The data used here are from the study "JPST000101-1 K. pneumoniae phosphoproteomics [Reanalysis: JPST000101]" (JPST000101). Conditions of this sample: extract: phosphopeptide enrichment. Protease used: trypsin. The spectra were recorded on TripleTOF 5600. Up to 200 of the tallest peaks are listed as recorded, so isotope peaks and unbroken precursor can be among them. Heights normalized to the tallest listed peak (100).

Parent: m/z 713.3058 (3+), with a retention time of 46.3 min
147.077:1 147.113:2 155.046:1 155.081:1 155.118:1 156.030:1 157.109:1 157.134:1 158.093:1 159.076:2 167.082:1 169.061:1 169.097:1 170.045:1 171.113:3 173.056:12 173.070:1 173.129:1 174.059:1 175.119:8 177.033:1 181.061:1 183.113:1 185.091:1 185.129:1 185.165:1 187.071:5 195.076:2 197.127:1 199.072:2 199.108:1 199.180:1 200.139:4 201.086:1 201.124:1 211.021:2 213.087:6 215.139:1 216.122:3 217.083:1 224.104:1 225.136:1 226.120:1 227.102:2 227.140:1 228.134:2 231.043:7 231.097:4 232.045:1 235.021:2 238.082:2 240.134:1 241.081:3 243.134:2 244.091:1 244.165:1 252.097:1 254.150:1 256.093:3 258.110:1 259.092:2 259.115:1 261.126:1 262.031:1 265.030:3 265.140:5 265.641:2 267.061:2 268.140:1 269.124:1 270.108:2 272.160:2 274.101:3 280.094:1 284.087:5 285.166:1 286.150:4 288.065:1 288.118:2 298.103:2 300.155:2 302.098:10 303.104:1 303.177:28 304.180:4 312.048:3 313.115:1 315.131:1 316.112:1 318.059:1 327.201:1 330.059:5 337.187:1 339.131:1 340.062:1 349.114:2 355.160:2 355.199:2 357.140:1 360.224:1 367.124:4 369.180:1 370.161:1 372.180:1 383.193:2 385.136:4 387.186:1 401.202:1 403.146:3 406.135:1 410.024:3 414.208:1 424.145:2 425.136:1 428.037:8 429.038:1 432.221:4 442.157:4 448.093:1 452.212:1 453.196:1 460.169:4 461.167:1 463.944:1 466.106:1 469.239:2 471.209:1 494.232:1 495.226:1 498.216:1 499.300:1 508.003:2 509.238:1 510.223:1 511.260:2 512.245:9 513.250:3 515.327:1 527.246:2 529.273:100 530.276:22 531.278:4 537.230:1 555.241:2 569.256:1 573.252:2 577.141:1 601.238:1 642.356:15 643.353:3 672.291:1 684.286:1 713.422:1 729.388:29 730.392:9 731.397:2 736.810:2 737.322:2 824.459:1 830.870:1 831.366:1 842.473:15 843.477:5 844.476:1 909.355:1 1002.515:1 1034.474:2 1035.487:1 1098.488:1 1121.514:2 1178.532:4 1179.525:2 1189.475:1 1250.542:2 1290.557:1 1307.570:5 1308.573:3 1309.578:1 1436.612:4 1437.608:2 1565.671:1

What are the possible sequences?
1. DGETGIEEGC[Glutathione]LSIPEQR (90%)

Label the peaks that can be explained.
155.05 is b2-H2O, 157.11 is y1-H2O, 158.09 is y1-NH3, 159.08 is internal TG, 169.06 is internal GE-H2O, 171.11 is internal GI, 173.06 is b2, 173.13 is internal LS-CO, 174.06 is b2 M+1, 175.12 is y1, 183.11 is internal LS-H2O, 187.07 is internal GE, 199.11 is internal PE-CO, 201.12 is internal LS, 213.09 is internal ET-H2O, 215.14 is internal IE-CO, 227.10 is internal PE, 231.10 is internal ET, 241.08 is internal EE-H2O, 243.13 is internal IE, 254.15 is internal TGI-H2O, 258.11 is internal EQ, 259.09 is internal EE, 265.14 is y4(2+), 265.64 is y4(2+) M+1, 270.11 is internal GET-H2O, 272.16 is internal TGI, 274.10 is a3, 284.09 is b3-H2O, 285.17 is y2-H2O, 286.15 is y2-NH3, 288.12 is internal GET, 298.10 is internal EEG-H2O, 300.16 is internal GIE, 302.10 is b3, 303.10 is b3 M+1, 303.18 is y2, 304.18 is y2 M+1, 316.11 is internal EEG, 355.16 is internal PEQ, 385.14 is b4-H2O, 401.20 is internal ETGI, 403.15 is b4, 414.21 is y3-H2O, 432.22 is y3, 442.16 is b5-H2O, 460.17 is b5, 466.11 is internal GC[Glutathione], 511.26 is y4-H2O, 512.25 is y4-NH3, 513.25 is y4-NH3 M+1, 529.27 is y4, 530.28 is y4 M+1, 531.28 is y4 M+2, 555.24 is b6-H2O, 573.25 is b6, 642.36 is y5, 684.29 is b7-H2O, 729.39 is y6, 730.39 is y6 M+1, 731.40 is y6 M+2, 824.46 is y7-H2O, 830.87 is y12-H2O(2+), 831.37 is y12-H2O(2+) M+1, 842.47 is y7, 843.48 is y7 M+1, 844.48 is y7 M+2, 1250.54 is y8, 1307.57 is y9, 1308.57 is y9 M+1, 1309.58 is y9 M+2, 1436.61 is y10, 1437.61 is y10 M+1

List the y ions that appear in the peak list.
y1, y2, y3, y4, y5, y6, y7, y8, y9 and y10.

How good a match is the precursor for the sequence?
The m/z should be 713.3053 in theory, so the error is +0.8 ppm.

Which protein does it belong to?
Peptide deformylase (def, A6TEU0), residues 82 to 98.